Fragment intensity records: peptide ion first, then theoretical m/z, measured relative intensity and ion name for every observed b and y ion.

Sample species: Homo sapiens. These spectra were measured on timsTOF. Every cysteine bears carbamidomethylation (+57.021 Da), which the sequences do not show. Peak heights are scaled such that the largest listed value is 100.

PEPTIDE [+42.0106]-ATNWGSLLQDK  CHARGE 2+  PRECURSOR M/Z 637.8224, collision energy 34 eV
215.103 33 b2
262.140 28 y2
329.146 58 b3
390.198 45 y3
503.282 48 y4
515.225 18 b4
572.246 18 b5
616.366 52 y5
659.278 27 b6
703.398 38 y6
760.420 100 y7
946.499 44 y8
1060.542 36 y9
1128.532 16 b10
1161.590 28 y10

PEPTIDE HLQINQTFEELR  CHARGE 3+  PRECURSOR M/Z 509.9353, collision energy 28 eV
251.150 66 b2
288.203 52 y2
303.672 86 b5++
367.701 90 b6++
379.209 100 b3
417.246 40 y3
492.293 66 b4
546.288 45 y4
606.336 71 b5
693.357 84 y5
734.394 30 b6
794.404 76 y6
922.463 37 y7

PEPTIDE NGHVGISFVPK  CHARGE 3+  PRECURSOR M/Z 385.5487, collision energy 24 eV
244.166 69 y2
309.131 85 b3
343.234 48 y3
465.220 85 b5
490.302 57 y4
577.334 76 y5
578.305 100 b6
665.337 41 b7

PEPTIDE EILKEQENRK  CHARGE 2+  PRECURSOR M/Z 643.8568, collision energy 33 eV
243.134 100 b2
417.257 35 y3
546.299 71 y4
613.356 48 b5
674.358 82 y5
803.401 93 y6
870.457 53 b7
931.496 72 y7
1044.580 79 y8

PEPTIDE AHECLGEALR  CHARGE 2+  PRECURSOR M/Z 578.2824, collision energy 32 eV
209.103 14 b2
338.146 56 b3
359.240 9 y3
488.283 17 y4
498.177 18 b4
545.304 37 y5
611.261 33 b5
658.388 13 y6
668.282 18 b6
797.325 20 b7
818.419 35 y7
868.362 6 b8
947.461 100 y8

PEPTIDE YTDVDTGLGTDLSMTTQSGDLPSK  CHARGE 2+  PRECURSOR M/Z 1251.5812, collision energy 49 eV
331.198 50 y3
380.145 84 b3
444.282 97 y4
479.214 45 b4
594.241 100 b5
616.330 44 y6
695.288 65 b6
865.394 43 b8
922.415 36 b9
1251.574 53 b12
1251.589 98 y12
1479.700 54 y14

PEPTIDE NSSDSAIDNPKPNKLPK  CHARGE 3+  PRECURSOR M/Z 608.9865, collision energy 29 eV
357.250 41 y3
404.141 45 b4
518.319 80 y9++
575.833 66 y10++
667.893 100 y12++
696.440 26 y6
711.409 78 y13++
768.923 83 y14++
812.439 94 y15++
855.955 75 y16++

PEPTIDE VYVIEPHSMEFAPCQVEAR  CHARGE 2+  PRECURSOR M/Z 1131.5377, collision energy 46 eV
762.356 36 y6
838.446 100 b7
859.409 64 y7
930.446 37 y8
1077.515 34 y9

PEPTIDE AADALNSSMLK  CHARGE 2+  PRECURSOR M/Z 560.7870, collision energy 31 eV
258.108 60 b3
260.197 44 y2
329.146 48 b4
478.269 86 y4
556.273 49 b6
565.301 49 y5
679.344 77 y6
792.428 100 y7
863.466 46 y8
974.461 46 b10
978.492 63 y9

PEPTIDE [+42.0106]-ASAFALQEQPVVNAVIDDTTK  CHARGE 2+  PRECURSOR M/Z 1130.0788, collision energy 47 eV
349.208 46 y3
419.193 100 b4
464.235 26 y4
490.230 37 b5
579.262 24 y5
603.314 74 b6
692.346 26 y6
731.372 34 b7
860.415 36 b8
862.452 36 y8
976.495 42 y9
988.473 45 b9
1075.563 36 y10
1184.595 38 b11
1271.684 96 y12
1283.663 78 b12
1399.743 30 y13
1528.785 26 y14

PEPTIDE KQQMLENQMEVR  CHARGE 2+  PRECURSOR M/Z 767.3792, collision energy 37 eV
257.161 100 b2
274.187 65 y2
385.219 66 b3
403.230 78 y3
516.260 44 b4
629.344 62 b5
758.387 66 b6
776.372 66 y6
905.415 44 y7
1018.499 45 y8
1149.539 77 y9
1260.571 29 b10
1277.598 50 y10
1359.640 29 b11

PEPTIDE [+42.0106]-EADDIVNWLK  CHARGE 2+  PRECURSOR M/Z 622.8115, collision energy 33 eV
260.197 23 y2
358.124 30 b3
446.276 55 y3
473.151 39 b4
560.319 37 y4
586.235 21 b5
659.388 100 y5
685.304 30 b6
772.472 22 y6
799.347 14 b7
887.499 33 y7
985.426 24 b8
1002.525 30 y8
1073.563 20 y9
1098.510 14 b9

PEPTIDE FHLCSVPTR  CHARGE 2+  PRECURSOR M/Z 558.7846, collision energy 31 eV
285.135 77 b2
373.219 61 y3
398.219 34 b3
472.288 15 y4
558.249 16 b4
559.320 33 y5
645.281 18 b5
719.350 100 y6
744.350 16 b6
832.435 89 y7
969.493 21 y8